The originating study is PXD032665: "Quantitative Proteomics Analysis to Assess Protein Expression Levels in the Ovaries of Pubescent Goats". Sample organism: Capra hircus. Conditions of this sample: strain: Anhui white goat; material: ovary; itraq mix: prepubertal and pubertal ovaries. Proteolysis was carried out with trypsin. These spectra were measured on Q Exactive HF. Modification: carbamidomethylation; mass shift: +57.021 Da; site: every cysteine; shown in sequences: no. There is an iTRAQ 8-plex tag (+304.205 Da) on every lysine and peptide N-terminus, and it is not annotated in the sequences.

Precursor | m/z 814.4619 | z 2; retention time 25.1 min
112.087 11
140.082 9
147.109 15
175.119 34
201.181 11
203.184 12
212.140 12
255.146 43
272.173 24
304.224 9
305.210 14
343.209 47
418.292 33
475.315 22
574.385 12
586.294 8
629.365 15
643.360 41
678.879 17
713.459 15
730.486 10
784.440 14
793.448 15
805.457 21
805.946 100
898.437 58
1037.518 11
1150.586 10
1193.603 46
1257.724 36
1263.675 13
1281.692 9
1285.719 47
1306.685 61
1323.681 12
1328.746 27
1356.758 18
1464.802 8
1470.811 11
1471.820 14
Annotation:
mz,ion
112.087,Imm-R-NH3
175.119,y1
255.146,y2-NH3
272.173,y2
305.210,tag ion
343.209,y3
418.292,b1
475.315,b2
574.385,b3
586.294,y6
643.360,b10²⁺
678.879,b11²⁺
713.459,b4-NH3
730.486,b4
805.457,precursor-H2O²⁺
805.946,precursor-NH3²⁺
898.437,y9
1037.518,y10-NH3
1193.603,y12-NH3
1257.724,a10
1285.719,b10
1356.758,b11
Proposed sequence: LGVRPSQGGEAPR
Chance of being right: 99%
Calculated monoisotopic mass: 1626.9109 Da
Explained intensity: 71%
Cleavages seen: 8 of 12
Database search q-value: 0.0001
Organism: Capra hircus
Precursor neutral mass: 1626.909 Da
Order not fixed by the main ion series: P5-Q7, G8-E10